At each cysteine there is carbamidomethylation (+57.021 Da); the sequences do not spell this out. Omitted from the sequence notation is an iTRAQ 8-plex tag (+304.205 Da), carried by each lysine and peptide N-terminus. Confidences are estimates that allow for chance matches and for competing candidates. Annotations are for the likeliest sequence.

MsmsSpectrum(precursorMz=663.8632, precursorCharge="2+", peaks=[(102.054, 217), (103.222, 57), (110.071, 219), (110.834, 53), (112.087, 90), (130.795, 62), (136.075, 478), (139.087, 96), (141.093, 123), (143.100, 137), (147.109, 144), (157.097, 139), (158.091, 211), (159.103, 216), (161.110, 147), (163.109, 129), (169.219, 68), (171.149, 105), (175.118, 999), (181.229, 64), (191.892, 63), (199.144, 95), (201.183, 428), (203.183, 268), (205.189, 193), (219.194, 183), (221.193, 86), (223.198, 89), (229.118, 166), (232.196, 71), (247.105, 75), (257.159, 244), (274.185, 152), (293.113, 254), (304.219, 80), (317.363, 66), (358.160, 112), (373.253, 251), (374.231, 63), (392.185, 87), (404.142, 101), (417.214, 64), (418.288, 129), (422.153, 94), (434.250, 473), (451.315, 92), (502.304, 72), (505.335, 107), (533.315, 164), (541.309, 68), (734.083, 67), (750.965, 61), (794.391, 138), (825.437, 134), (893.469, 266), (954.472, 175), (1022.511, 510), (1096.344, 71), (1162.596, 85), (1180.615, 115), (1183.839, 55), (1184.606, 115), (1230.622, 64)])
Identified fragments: 175.12: y1+, 274.19: y2+, 373.25: y3+, 502.30: y4+, 794.39: y6+, 893.47: y7+, 434.25: b1+, 533.32: b2+, 825.44: b4+, 954.47: b5+, 158.09: y1-NH3+, 257.16: y2-NH3+, 505.34: a2+, 392.19: internal VEY, 404.14: internal EYE-H2O, 422.15: internal EYE, 102.05: E immonium, 112.09: R-NH3 immonium, 136.08: Y immonium
Best hit: EVEYEVVR
Probability: 99%
Other possibilities: n/a
Modifications: only the fixed ones; Calculated monoisotopic mass: 1325.7134 Da; Cleavages seen: 6 of 7; Precursor neutral mass: 1325.712 Da; Stretches of unproven order: E3-Y4

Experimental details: Sample source (organism): Phaeodactylum tricornutum. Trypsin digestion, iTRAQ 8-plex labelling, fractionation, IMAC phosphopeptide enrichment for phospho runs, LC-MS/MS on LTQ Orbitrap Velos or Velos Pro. The sample: material: cells; fraction: fraction 2. Data acquired on LTQ Orbitrap Velos.